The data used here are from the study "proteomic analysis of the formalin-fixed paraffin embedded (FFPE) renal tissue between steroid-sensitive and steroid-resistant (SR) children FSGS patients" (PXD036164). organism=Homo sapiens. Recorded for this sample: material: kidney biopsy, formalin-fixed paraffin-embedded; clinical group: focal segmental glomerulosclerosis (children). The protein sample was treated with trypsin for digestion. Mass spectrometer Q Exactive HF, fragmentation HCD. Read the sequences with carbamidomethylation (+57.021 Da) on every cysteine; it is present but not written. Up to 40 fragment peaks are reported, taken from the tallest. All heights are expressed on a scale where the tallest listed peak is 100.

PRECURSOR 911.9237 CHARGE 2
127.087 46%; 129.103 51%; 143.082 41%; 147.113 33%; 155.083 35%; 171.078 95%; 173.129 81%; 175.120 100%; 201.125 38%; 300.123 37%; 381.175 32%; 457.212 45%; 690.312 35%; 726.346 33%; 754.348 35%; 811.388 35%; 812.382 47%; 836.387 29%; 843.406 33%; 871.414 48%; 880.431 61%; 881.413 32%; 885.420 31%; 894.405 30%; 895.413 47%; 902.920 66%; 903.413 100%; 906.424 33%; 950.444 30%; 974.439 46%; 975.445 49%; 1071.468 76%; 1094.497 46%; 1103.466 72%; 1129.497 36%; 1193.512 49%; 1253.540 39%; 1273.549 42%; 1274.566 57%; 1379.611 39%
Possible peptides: {"SLDGASVNENHEIYM[Oxidation]K": "99%"}
Modified residues: oxidation on M15
Error: +6.9 ppm
Share of listed intensity explained: 40%
Bonds covered: 9 of 15
Precursor neutral mass: 1821.833 Da
Order taken from the database: S1-L2, G4-A5, S6-V7, N8-E9, H11-E12, Y14-M15
Peak identities:
147.113	y1
457.212	y3
836.387	y6
950.444	y7
1193.512	y9
1379.611	y11
690.312	y11(2+)
754.348	y13(2+)
201.125	b2
1253.540	b12
129.103	y1-H2O
1274.566	y10-H2O
726.346	b8-H2O
173.129	a2
902.920	prec-H2O(2+)
903.413	prec-NH3(2+)